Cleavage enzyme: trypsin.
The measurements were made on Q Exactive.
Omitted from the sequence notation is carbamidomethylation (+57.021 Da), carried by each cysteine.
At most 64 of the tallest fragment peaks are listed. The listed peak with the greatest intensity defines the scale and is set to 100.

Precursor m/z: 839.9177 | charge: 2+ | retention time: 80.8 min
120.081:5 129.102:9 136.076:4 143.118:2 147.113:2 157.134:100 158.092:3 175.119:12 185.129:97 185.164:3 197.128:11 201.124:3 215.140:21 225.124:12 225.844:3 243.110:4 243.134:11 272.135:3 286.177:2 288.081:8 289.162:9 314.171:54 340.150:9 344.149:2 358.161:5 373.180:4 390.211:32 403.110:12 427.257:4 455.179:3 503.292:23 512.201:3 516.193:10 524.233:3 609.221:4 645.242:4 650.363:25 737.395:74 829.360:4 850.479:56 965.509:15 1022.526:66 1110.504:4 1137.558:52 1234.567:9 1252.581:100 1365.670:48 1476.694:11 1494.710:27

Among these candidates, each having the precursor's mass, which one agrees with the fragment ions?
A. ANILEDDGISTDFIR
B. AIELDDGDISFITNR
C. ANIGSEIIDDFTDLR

The answer is B, AIELDDGDISFITNR. b and y ions that find a matching peak: 1 for A, 17 for B and 1 for C.

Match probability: 0.99
Peak assignments:
y1: 175.12
y2: 289.16
y3: 390.21
y4: 503.29
y5: 650.36
y6: 737.40
y7: 850.48
y8: 965.51
y9: 1022.53
y10: 1137.56
y11: 1252.58
y12: 1365.67
y13: 1494.71
b2: 185.13
b3: 314.17
b4: 427.26
b8: 829.36
y1-NH3: 158.09
y2-NH3: 272.14
y3-NH3: 373.18
y11-H2O: 1234.57
y13-H2O: 1476.69
a2: 157.13
a3: 286.18
IT-H2O internal: 197.13
IS internal: 201.12
IT internal: 215.14
IE-H2O internal: 225.12
IE internal: 243.13
DDG internal: 288.08
ELD-H2O internal: 340.15
ELD internal: 358.16
DDGD internal: 403.11
imm. F: 120.08